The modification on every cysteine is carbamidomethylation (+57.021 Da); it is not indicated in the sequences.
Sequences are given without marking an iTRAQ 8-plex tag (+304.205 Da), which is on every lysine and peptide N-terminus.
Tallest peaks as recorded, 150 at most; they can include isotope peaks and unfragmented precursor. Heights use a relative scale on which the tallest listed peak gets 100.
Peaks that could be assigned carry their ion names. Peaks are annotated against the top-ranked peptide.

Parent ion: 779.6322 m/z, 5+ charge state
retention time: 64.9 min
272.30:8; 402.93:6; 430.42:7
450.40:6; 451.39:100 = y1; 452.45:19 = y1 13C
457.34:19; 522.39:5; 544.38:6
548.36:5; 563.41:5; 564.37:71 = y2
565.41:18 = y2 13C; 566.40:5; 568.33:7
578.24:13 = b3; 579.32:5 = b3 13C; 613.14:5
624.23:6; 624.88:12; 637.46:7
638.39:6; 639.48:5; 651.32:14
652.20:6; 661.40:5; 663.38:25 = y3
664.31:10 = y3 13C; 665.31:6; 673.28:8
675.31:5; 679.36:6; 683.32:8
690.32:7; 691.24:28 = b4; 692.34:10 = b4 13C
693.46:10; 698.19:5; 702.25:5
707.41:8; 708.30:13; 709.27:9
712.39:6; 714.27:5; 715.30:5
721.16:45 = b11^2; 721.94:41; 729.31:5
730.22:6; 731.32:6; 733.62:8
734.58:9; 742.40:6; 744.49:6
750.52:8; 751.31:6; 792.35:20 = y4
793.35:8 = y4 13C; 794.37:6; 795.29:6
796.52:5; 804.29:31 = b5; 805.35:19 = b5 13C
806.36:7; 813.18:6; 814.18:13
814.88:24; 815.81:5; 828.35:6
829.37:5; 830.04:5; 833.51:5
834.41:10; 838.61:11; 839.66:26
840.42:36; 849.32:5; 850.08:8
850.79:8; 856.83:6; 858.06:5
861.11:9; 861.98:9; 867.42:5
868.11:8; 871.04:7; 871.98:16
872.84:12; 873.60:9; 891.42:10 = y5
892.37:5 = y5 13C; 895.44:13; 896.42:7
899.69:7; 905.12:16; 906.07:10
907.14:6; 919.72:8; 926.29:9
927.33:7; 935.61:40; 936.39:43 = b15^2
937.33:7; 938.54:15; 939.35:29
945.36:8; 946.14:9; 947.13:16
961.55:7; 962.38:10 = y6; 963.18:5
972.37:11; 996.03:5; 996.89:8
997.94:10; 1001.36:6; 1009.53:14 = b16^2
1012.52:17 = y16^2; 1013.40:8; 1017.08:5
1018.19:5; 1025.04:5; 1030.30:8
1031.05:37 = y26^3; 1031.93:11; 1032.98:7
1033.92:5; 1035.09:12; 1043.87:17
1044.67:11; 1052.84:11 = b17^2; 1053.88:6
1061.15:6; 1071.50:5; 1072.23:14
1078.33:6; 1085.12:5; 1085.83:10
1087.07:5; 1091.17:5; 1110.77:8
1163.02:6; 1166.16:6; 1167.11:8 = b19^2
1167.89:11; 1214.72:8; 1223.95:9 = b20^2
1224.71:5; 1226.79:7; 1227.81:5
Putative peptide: SGELLPGDRLVSVNEFSLDNATLAEAVEVLK [99%]
PTMs: only the fixed ones
Monoisotopic mass: 3893.1247 Da
Precursor error: -0.0 ppm
Explained intensity: 35%
Bond coverage: 15 of 30
Precursor neutral mass: 3893.125 Da
Order not shown by the fragments: S1-E3, P6-V11, S12-E15, L18-D19, A21-E25

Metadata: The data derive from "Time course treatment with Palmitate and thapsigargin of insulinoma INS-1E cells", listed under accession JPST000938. Sample: Rattus rattus. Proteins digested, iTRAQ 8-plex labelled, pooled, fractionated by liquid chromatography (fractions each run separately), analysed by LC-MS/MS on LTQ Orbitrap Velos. Experimental condition: material: INS-1E insulinoma cells; strain: INS-1E. Protein cleavage by trypsin. For these measurements the instrument was LTQ Orbitrap Velos and fragmentation was done by CID. Fragments were measured at unit resolution, so match them within 0.5 m/z.